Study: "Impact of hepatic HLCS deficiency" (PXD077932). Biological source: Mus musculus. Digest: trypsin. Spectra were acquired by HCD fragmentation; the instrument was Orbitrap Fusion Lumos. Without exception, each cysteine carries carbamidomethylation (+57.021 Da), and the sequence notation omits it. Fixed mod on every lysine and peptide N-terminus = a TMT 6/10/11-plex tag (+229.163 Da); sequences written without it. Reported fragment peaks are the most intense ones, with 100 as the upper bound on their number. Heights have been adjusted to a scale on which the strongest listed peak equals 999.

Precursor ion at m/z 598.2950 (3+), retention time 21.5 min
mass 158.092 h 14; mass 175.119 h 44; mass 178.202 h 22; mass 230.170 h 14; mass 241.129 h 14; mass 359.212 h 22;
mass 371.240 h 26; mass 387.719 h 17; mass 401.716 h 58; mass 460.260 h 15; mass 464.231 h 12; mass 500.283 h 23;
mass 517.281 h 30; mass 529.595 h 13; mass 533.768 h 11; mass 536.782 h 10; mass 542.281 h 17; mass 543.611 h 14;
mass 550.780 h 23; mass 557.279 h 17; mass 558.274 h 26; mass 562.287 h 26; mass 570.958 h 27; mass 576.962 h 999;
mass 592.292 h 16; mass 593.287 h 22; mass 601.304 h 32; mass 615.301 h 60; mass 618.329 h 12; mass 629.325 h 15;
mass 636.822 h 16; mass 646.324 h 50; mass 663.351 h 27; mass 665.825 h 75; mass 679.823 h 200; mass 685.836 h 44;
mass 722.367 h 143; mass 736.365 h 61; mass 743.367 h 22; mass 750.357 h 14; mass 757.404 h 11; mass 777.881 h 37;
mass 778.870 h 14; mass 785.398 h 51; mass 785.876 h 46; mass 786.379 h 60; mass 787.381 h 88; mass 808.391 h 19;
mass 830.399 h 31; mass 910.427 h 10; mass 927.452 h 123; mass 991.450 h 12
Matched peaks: 158.092 = y1-NH3, 175.119 = y1, 230.170 = intact tag, 359.212 = b1, 371.240 = y3-CH4SO, 401.716 = b5^2+, 460.260 = b2, 500.283 = y4-CH4SO, 517.281 = b3, 550.780 = b8^2+, 576.962 = precursor-CH4SO^3+, 592.292 = precursor-H2O^3+, 615.301 = b9^2+, 618.329 = a4, 629.325 = y5-CH4SO, 646.324 = b4, 679.823 = b10^2+, 736.365 = b11^2+, 743.367 = y6-CH4SO, 785.398 = b5-NH3, 830.399 = y7-CH4SO, 927.452 = y8-CH4SO, 991.450 = y8
Plausible peptides:
#1 ETGERPSNEEIM[Oxidation]R: almost certain
Modifications: oxidation on M12; Molecular formula: C69[13C]4H122N21[15N]O28S; Monoisotopic mass: 1791.8624 Da; Intensity explained: 68%; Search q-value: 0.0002; Protein match: Mitochondrial proton/calcium exchanger protein (Letm1, Q9Z2I0); Position in protein: 294-306; Order taken from the database: P6-N8